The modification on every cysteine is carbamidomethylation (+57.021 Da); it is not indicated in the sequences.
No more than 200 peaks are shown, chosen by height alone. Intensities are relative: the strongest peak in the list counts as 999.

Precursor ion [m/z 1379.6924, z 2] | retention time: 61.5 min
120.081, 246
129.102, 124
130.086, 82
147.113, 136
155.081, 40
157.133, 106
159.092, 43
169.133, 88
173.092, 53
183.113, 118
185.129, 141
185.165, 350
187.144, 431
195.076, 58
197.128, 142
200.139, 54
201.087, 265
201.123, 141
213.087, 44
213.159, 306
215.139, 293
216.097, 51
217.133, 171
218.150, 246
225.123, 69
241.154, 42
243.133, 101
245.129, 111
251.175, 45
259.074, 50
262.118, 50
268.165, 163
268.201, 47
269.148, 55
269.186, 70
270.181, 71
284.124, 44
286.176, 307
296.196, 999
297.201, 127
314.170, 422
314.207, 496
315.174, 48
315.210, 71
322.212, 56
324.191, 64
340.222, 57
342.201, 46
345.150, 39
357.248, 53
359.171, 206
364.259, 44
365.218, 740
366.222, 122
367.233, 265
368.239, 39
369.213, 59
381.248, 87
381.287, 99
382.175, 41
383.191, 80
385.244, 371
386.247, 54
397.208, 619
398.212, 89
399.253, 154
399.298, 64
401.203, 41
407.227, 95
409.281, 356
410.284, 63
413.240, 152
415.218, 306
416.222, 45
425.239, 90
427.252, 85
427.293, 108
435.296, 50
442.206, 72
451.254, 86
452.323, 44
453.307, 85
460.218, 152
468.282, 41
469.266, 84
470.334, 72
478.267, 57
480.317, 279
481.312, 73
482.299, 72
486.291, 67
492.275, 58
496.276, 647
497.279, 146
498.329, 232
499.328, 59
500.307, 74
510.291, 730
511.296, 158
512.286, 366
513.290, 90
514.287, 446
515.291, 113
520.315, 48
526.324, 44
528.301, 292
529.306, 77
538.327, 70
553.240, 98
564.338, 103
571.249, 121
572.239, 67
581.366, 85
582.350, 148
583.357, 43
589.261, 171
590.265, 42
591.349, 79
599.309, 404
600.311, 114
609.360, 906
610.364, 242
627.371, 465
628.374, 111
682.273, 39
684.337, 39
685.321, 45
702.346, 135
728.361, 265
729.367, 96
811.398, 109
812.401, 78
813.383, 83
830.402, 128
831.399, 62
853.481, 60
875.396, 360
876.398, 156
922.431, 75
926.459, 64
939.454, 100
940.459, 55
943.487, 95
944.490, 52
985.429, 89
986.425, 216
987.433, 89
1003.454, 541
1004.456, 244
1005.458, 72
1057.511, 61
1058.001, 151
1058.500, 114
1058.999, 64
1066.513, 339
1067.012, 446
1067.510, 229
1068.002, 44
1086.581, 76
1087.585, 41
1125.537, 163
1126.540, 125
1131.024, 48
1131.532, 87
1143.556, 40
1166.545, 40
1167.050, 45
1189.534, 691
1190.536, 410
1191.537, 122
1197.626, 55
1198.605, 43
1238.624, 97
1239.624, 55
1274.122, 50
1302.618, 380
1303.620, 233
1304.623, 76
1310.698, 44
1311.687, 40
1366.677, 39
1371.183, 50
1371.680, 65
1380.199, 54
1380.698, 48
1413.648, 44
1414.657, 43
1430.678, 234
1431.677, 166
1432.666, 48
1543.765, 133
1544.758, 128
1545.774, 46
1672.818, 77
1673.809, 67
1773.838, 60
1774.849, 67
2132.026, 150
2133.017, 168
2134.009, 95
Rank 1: IVTIAEPFNTELQLWQM(ox)ESFFAK
Estimated confidence: near certain
Formula: C129H192N28O37S
Monoisotopic mass: 2757.3724 Da
Precursor mass error: -0.8 ppm
Intensity explained: 69%
Source protein: Glutamyl aminopeptidase (ENPEP, Q07075)
Precursor neutral mass: 2757.370 Da
Residues the ladder does not order: I1-V2, P7-N9, E18-S19
Peak annotations: b3-H2O at 296.196, b6-H2O at 609.360, y3 at 365.218, y9 at 1189.534, y8 at 1003.454, b3 at 314.207, b6 at 627.371, y17++ M+1 at 1067.012, internal TI-CO at 187.144, internal IAE at 314.170, y9 M+1 at 1190.536, y10 at 1302.618, internal VTIA at 385.244, y4 at 512.286, y7 at 875.396, b4-H2O at 409.281, a2 at 185.165, y17++ at 1066.513, internal TIA at 286.176, b2 at 213.159, internal TIAE at 415.218, internal TI at 215.139, b5-H2O at 480.317, internal AE at 201.087, y6 at 728.361, y2 at 218.150, imm. F at 120.081, y8 M+1 at 1004.456, b6-H2O M+1 at 610.364, y11 at 1430.678, y10 M+1 at 1303.620, b5 at 498.329, y17++ M+2 at 1067.510, y8-NH3 at 986.425, internal PFN at 359.171, internal PF-CO at 217.133, internal PFNTE at 589.261, y17 M+1 at 2133.017, y11 M+1 at 1431.677, internal TIA-H2O at 268.165, y9-CH4SO at 1125.537, y7 M+1 at 876.398, internal PFNT at 460.218, y17-NH3++ at 1058.001, y17 at 2132.026, internal TI-H2O at 197.128, y2-NH3 at 201.123, internal IA at 185.129, y1 at 147.113, internal PFNTEL at 702.346, y12 at 1543.765, y12 M+1 at 1544.758, b3-H2O M+1 at 297.201, y9-CH4SO M+1 at 1126.540, y1-H2O at 129.102, y9 M+2 at 1191.537, y3 M+1 at 366.222, y17-NH3++ M+1 at 1058.500, b6 M+1 at 628.374, internal PF at 245.129, y7-CH4SO at 811.398, b4 at 427.293, internal IA-CO at 157.133, internal EL at 243.133, y8-CH4SO at 939.454, y10-CH4SO at 1238.624, y6 M+1 at 729.367, y17 M+2 at 2134.009, y4 M+1 at 513.290, y8-NH3 M+1 at 987.433, y18++ M+1 at 1131.532, y1-NH3 at 130.086, y7-CH4SO M+1 at 812.401, y10 M+2 at 1304.623, b10 at 1086.581, a5 at 470.334, y8 M+2 at 1005.458, b3 M+1 at 315.210, internal EL-H2O at 225.123, y14 M+1 at 1774.849, precursor-NH3++ M+1 at 1371.680, a4 at 399.298, y17-NH3++ M+2 at 1058.999, b4-H2O M+1 at 410.284, y17-H2O++ at 1057.511, b8-H2O at 853.481, y14 at 1773.838, b5 M+1 at 499.328, y10-CH4SO M+1 at 1239.624, y8-CH4SO M+1 at 940.459, y2-H2O at 200.139, internal VTIA M+1 at 386.247, internal AE-CO at 173.092, internal NT at 216.097, precursor-NH3++ at 1371.183, internal FN at 262.118, y18++ at 1131.024, internal IAE M+1 at 315.174, y12 M+2 at 1545.774, internal TIAE M+1 at 416.222, y19++ M+1 at 1167.050, b12-H2O at 1310.698, y11-NH3 at 1413.648, y11-NH3 M+1 at 1414.657, b11-NH3 at 1198.605, imm. W at 159.092, internal PFNTE M+1 at 590.265, internal SFF at 382.175, b10 M+1 at 1087.585, y19++ at 1166.545, y11-CH4SO at 1366.677

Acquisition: Organism(s): Homo sapiens. The protease used was trypsin. The spectra were recorded with HCD fragmentation.